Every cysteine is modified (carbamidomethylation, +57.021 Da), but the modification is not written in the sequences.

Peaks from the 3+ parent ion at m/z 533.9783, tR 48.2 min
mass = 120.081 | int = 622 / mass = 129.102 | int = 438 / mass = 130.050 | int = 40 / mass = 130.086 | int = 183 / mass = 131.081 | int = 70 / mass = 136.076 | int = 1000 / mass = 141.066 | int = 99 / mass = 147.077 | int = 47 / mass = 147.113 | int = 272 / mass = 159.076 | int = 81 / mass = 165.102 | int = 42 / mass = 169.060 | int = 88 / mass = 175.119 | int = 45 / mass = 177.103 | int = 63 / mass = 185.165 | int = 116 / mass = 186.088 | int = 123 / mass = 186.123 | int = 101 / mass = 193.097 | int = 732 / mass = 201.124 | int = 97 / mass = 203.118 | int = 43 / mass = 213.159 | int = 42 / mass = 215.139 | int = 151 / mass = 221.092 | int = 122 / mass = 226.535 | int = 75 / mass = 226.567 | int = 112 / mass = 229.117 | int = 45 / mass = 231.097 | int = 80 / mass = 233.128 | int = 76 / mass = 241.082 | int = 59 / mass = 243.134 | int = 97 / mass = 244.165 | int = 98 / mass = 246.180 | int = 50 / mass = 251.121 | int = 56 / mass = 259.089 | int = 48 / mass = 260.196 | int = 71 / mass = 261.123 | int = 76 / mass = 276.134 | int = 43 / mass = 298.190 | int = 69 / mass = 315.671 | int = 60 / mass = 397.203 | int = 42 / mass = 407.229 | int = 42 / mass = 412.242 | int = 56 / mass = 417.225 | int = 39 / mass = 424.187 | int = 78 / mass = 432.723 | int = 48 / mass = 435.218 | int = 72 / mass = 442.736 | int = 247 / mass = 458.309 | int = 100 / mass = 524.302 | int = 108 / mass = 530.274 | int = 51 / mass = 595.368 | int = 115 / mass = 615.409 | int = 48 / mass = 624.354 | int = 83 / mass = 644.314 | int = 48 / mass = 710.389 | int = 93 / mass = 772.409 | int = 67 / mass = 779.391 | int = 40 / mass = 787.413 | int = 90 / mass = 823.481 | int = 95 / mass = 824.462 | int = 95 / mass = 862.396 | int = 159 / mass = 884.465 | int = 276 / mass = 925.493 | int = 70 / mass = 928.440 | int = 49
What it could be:
- MRLENKNVLLEIK (0.90)
Modifications: none | Precursor mass error: -3.0 ppm | Share of listed intensity explained: 17% | Protein match: Oligopeptide/dipeptide ABC transporter, ATP-binding protein (Ferpe_1458, H9UDD4) | Residues: 1-13 | Observed mass: 1598.913 Da
Matched peaks:
  129.102 y1-H2O
  147.113 y1
  130.086 y1-NH3
  201.124 b3^2+
  435.218 b7-NH3^2+
  260.196 y2
  772.409 b6
  530.274 b4
  615.409 y5
  644.314 b5
Probably co-isolated: ELLDHGILR/2 at m/z 533.31, with y1 175.119, b2 243.134, y4 458.309, y5 595.368, y6 710.389, y7 823.481

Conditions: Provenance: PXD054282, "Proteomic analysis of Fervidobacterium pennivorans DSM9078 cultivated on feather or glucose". Sample from Fervidobacterium pennivorans DSM 9078. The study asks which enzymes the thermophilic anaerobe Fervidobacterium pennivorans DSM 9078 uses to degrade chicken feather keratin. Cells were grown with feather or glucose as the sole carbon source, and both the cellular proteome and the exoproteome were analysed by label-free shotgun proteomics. Conditions of this sample: strain: DSM 9078; genome: CP003260. The enzyme used for digestion was trypsin. MS instrument: Orbitrap Exploris 480.